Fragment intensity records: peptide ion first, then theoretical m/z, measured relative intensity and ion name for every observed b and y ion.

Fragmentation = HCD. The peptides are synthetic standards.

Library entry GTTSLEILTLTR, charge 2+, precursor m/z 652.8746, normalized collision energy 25
159.076	5	b2
175.119	5	y1
260.124	1	b3
276.167	15	y2
347.156	5	b4
389.251	14	y3
460.240	7	b5
479.800	3	y8++
490.298	49	y4
573.840	7	y10++
589.283	8	b6
603.382	52	y5
702.367	10	b7
716.466	52	y6
815.451	5	b8
845.509	100	y7
916.499	2	b9
958.593	30	y8
1045.625	27	y9
1146.673	11	y10

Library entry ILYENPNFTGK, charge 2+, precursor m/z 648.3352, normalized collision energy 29
147.113	2	y1
204.134	11	y2
227.175	77	b2
305.182	15	y3
332.177	2	y6++
389.198	2	y7++
390.239	10	b3
452.250	12	y4
519.281	4	b4
535.251	11	y9++
566.293	6	y5
591.793	4	y10++
633.324	2	b5
663.346	78	y6
777.389	52	y7
906.432	40	y8
1069.495	100	y9
1182.579	17	y10

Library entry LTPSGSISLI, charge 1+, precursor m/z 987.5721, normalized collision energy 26
332.218	1	y3
445.302	1	y4
456.245	2	b5
543.277	11	b6
589.356	2	y6
656.361	23	b7
743.393	15	b8
773.440	100	y8
856.477	25	b9
874.488	4	y9

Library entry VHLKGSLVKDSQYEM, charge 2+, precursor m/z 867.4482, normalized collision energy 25
237.135	70	b2
350.219	55	b3
442.164	9	y3
478.314	15	b4
535.335	5	b5
646.870	22	b12++
728.401	67	b13++
735.451	10	b7
749.385	17	y13++
792.923	100	b14++
817.914	25	y14++
834.520	29	b8
900.377	19	y7
962.615	8	b9
999.445	14	y8
1077.641	11	b10
1199.561	5	y10
1256.583	30	y11
1292.732	11	b12
1384.678	21	y12
1497.762	20	y13

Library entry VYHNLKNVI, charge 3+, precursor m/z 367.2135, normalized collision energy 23
132.102	48	y1
231.170	5	y2
263.139	6	b2
378.214	12	b6++
400.198	11	b3
419.251	23	y7++
435.235	73	b7++
473.308	9	y4
484.769	60	b8++
500.782	100	y8++
514.241	8	b4
586.392	3	y5
627.325	19	b5
700.435	14	y6
755.420	20	b6
869.463	16	b7

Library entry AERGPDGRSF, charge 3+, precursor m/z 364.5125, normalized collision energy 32
166.086	13	y1
179.098	7	b3++
201.087	5	b2
207.608	5	b4++
253.118	13	y2
339.664	6	y6++
357.188	22	b3
414.210	53	b4
420.210	2	b8++
446.225	45	y8++
466.241	100	y4
510.746	76	y9++
581.268	78	y5
678.321	8	y6
735.342	15	y7

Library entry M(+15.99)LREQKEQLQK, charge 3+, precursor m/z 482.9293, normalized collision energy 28
147.113	92	y1
261.127	6	b2
275.171	21	y2
387.229	21	y6++
388.255	17	y3
401.716	17	b6++
417.228	13	b3
451.259	35	y7++
466.237	50	b7++
516.314	37	y4
530.266	44	b8++
546.270	75	b4
586.808	62	b9++
593.831	37	y9++
645.357	100	y5
650.373	33	y10++
650.838	60	b10++
674.329	71	b5
773.452	25	y6
802.424	21	b6
931.467	8	b7

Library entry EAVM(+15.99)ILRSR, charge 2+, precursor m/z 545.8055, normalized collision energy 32
175.119	60	y1
201.087	100	b2
262.151	40	y2
300.155	40	b3
445.766	20	y7++
481.284	60	y8++
531.336	40	y4
644.420	20	y5

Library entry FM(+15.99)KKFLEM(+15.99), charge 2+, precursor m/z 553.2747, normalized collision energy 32
166.053	95	y1
295.096	19	y2
406.223	12	y6++
408.180	8	y3
423.206	5	b3
470.752	20	b7++
479.740	40	y7++
551.301	9	b4
555.248	9	y4
683.343	32	y5
698.369	10	b5
811.453	100	b6
940.496	21	b7
958.474	8	y7

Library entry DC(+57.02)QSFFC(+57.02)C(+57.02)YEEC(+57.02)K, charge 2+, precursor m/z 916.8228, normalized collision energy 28
147.113	9	y1
276.065	54	b2
307.143	37	y2
404.123	27	b3
436.186	23	y3
491.155	26	b4
524.680	3	y7++
565.229	29	y4
598.214	3	y8++
638.224	7	b5
728.292	24	y5
779.294	5	y11++
785.292	8	b6
859.309	1	y12++
888.323	40	y6
945.323	3	b7
1048.353	87	y7
1195.422	100	y8
1342.490	47	y9
1429.522	54	y10
1557.581	7	y11